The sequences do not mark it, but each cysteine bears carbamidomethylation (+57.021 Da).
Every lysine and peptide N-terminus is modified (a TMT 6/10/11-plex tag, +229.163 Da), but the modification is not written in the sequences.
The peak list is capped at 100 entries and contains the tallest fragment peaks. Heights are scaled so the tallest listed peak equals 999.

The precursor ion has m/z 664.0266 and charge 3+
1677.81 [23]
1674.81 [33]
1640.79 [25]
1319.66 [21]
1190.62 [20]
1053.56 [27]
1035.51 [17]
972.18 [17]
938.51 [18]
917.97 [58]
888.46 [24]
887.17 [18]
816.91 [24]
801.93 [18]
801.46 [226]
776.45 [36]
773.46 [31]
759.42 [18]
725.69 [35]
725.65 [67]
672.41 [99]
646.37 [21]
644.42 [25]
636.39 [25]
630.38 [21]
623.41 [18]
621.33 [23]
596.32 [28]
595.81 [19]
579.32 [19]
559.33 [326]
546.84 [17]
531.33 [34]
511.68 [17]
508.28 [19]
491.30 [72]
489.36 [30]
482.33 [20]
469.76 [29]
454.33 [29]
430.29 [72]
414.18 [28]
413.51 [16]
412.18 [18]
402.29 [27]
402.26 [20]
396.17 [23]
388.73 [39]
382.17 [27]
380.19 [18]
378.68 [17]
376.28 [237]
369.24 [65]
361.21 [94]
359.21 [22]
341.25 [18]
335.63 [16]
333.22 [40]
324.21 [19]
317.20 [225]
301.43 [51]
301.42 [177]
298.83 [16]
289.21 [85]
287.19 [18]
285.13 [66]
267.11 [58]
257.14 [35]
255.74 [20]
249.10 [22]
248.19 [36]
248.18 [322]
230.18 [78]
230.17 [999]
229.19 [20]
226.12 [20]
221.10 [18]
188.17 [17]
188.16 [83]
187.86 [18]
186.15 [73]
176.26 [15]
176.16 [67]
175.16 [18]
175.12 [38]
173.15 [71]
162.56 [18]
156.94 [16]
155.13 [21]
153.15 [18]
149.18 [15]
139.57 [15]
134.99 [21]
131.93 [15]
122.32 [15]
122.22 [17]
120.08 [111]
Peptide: SIELEHFEERDK, 0.99
Elemental formula: C82[13C]8H142N20[15N]2O28 | Precursor mass error: +0.3 ppm | Backbone bonds with an ion: 10 of 11 | Protein: Serine/threonine-protein kinase DCLK2 (Dclk2, Q6PGN3)
Peaks accounted for:
230.17 → intact tag
559.33 → b3
376.28 → y1
801.46 → b5
317.20 → b1
120.08 → imm F
672.41 → b4
289.21 → a1
491.30 → y2
430.29 → b2
388.73 → y4++
776.45 → y4
531.33 → a3
773.46 → a5
469.76 → b6++
414.18 → internal EHF
402.29 → a2
644.42 → a4
888.46 → y5-NH3
396.17 → internal EHF-H2O
630.38 → y3-NH3
324.21 → y3++
938.51 → b6
380.19 → internal LEH
759.42 → y4-NH3

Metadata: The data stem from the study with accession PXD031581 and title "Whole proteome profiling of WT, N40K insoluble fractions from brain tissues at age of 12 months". Species of origin: Mus musculus. Protein digestion was performed with trypsin. Tandem mass spectra were obtained on Q Exactive HF by means of HCD fragmentation.